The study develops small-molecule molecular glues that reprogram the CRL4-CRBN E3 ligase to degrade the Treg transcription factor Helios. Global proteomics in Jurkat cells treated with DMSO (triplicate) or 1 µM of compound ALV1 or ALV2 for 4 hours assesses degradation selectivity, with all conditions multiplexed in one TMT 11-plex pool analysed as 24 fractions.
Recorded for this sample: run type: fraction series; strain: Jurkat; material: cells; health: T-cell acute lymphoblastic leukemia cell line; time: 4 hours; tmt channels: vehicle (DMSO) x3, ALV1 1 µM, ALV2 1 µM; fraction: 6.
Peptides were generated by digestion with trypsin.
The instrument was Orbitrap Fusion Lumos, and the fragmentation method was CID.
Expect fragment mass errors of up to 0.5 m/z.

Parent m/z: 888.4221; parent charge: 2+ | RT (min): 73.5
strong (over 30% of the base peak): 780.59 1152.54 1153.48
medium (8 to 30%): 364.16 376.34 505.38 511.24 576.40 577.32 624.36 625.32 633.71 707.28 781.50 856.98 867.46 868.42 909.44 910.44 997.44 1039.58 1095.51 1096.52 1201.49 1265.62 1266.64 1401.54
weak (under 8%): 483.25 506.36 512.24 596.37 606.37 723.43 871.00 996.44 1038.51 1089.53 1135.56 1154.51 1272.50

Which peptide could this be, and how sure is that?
{"TDFFIGGEEGM[+15.9949]AEK[+229.1629]": "99%"}

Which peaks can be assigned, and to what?
364.16,b3
376.34,y1
483.25,a4
505.38,y2
506.36,y2+i
511.24,b4
576.40,y3
596.37,a5
606.37,b5-18
624.36,b5
723.43,y4
780.59,y12^2 or y5
867.46,b8
909.44,y6
996.44,b9
1038.51,y7
1095.51,y8
1135.56,y9-17
1152.54,y9
1265.62,y10

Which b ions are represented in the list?
b3, b4, b5, b8 and b9.

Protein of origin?
Nuclear migration protein nudC (NUDC, Q9Y266), residues 40 to 53.

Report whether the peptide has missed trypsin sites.
None were missed.

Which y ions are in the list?
y1, y2, y3, y4, y6, y7, y8, y9 and y10.